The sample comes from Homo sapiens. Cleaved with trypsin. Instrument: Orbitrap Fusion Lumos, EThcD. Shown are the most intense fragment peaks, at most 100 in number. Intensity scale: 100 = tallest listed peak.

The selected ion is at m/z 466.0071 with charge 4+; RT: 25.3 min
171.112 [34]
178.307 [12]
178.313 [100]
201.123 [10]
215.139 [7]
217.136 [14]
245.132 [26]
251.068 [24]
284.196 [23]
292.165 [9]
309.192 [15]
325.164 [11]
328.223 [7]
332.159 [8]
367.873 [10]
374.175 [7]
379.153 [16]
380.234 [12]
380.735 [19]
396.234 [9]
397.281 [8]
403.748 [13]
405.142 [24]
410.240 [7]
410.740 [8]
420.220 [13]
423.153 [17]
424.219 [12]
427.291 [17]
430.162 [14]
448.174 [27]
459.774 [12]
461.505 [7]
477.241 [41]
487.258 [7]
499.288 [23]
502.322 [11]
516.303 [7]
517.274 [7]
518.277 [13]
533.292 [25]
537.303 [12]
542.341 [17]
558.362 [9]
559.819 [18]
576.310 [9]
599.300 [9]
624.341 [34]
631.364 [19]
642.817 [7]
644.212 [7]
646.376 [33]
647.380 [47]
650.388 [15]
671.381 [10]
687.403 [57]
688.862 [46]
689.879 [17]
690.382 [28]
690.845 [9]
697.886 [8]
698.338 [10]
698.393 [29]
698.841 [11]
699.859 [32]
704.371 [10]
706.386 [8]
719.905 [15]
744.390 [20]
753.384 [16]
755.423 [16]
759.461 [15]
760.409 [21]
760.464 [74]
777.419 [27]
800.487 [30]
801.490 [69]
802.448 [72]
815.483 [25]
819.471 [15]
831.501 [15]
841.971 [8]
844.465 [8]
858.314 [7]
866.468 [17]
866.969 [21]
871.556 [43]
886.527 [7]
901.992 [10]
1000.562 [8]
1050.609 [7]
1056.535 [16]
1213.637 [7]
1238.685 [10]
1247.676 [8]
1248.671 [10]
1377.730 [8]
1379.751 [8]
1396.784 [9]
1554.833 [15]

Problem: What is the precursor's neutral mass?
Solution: 1859.999 Da, from (m/z − 1.00728) × 4.

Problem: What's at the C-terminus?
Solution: That is lysine (K).

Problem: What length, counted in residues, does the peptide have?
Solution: Its length is 15 residues.

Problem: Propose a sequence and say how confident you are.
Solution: {"YKDIIRQPSEEEIIK": "99%"}

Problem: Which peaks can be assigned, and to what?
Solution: 502.322 (y4), 631.364 (y5), 760.409 (y6), 744.390 (z6), 1056.535 (z9), 719.905 (z12^2), 777.419 (z13^2), 292.165 (b2), 367.873 (b9^3), 309.192 (c2), 424.219 (c3), 537.303 (c4), 650.388 (c5), 403.748 (c6^2), 516.303 (c8^2), 559.819 (c9^2), 1247.676 (c10), 624.341 (c10^2), 688.862 (c11^2), 753.384 (c12^2), 866.468 (c14^2), 1213.637 (z10+1), 1554.833 (z13+1), 461.505 (precursor-18^4), 866.969 (c14^2 isotope), 1248.671 (c10 isotope)

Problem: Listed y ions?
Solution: y4, y5 and y6.

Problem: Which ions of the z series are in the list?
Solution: z6, z9, z12 and z13.

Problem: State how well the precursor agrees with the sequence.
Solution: Taking 466.0071 as the calculated m/z, the error equals 0.0 ppm.

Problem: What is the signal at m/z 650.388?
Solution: m/z 650.388, ion c5, the first 5 residues (YKDII), charge 1+.